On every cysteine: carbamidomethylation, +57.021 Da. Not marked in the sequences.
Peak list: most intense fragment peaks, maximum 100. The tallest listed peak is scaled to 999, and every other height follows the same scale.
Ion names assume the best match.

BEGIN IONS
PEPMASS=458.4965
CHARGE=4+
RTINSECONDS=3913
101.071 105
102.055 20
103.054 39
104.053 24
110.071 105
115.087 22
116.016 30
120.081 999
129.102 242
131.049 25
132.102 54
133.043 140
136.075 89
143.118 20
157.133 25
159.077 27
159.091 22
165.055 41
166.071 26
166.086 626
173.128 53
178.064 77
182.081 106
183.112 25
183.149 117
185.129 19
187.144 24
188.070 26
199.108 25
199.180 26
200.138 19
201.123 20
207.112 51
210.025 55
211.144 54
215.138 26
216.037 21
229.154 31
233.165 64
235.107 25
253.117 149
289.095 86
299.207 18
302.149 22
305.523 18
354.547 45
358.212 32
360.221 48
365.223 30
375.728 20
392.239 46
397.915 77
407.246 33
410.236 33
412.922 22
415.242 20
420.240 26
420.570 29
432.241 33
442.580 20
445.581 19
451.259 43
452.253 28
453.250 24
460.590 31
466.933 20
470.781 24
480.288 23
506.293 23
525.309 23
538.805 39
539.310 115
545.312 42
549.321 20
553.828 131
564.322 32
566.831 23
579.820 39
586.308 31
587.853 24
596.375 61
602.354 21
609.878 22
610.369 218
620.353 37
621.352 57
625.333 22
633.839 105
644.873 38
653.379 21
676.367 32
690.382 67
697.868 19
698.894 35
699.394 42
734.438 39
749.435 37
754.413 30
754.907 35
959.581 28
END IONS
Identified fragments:
y1 +F: 166.086
y2 +S: 253.117
b2 +KA: 200.138
b3 +V: 299.207
b5 +QH: 564.322
b6 +G: 621.352
b7 +K: 749.435
b9 +PI: 959.581
b9++: 480.288
b10++ +F: 553.828
b11++ +I: 610.369
b11+++: 407.246
b12++ +C: 690.382
b12+++: 460.590
b13++ +Q: 754.413
y2-H2O: 235.107
y11-H2O++: 625.333
b2-NH3: 183.112
b4-NH3: 410.236
b8-NH3++: 415.242
b10-NH3++: 545.312
int(AS): 159.077
int(PI-CO): 183.149
int(PI): 211.144
int(CQ): 289.095
int(PIF): 358.212
imm(Q): 101.071
imm(H): 110.071
imm(F): 120.081
imm(C(cam)): 133.043
Putative peptide: KAVQHGKPIFICQASF
Probability: 99%
Next best: nothing close
Mods: only the fixed ones
Chemical formula: C84H131N23O21S
From protein: Acyl-coenzyme A thioesterase 8 (ACOT8, O14734)
Location: 113-128
Protein's organism: Homo sapiens
Observed mass: 1829.957 Da

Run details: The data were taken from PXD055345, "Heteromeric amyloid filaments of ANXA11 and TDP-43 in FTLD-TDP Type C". The sample under study is from Homo sapiens. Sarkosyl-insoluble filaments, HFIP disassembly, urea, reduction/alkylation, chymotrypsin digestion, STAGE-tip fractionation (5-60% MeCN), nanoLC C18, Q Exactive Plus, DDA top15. Sample conditions: material: prefrontal cortex, sarkosyl-insoluble filament extract; clinical group: FTLD-TDP type C; extract: sarkosyl-insoluble, chymotrypsin digest; fraction: 4. Proteolysis: chymotrypsin. MS/MS on Q Exactive Plus, fragmentation by HCD.